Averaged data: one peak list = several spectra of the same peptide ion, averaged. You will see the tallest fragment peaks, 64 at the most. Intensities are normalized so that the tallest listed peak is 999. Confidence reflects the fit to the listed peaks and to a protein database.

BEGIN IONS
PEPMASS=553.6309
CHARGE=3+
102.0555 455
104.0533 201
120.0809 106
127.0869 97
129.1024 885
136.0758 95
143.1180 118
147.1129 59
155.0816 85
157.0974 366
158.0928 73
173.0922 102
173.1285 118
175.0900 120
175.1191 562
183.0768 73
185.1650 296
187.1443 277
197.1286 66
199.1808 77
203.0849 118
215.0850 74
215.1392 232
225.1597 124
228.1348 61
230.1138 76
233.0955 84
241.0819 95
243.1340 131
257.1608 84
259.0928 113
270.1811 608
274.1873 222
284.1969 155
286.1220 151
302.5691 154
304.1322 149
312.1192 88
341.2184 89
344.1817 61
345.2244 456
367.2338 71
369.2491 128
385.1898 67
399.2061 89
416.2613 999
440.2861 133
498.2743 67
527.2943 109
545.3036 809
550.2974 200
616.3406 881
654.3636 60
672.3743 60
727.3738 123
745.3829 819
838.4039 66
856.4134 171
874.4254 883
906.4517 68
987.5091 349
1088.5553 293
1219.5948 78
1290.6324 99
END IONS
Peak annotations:
102.0555  E immonium
104.0533  M immonium
129.1024  a2
157.0974  b2
158.0928  y1-NH3
175.0900  int AM-CO
175.1191  y1
187.1443  int TL-CO
197.1286  int TL-H2O
203.0849  int AM
215.0850  int MT-H2O
215.1392  int TL
233.0955  int MT
241.0819  int EE-H2O
243.1340  int LE
257.1608  y2-NH3
259.0928  int EE
270.1811  b3
274.1873  y2
284.1969  int IVA
286.1220  int AMT-H2O
304.1322  int AMT
344.1817  int TLE
345.2244  y3
369.2491  b4
416.2613  y4
440.2861  b5
527.2943  y5-H2O
545.3036  y5
616.3406  y6
654.3636  b7-H2O
672.3743  b7
727.3738  y7-H2O
745.3829  y7
856.4134  y8-H2O
874.4254  y8
987.5091  y9
1088.5553  y10
1219.5948  y11
1290.6324  y12
Candidate sequences: {"GVIVAMTLEEAEAAVR": "almost certain"}
PTMs: none
Calculated monoisotopic mass: 1657.8709 Da

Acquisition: The biological material was derived from Escherichia coli. Method used for fragmentation: HCD.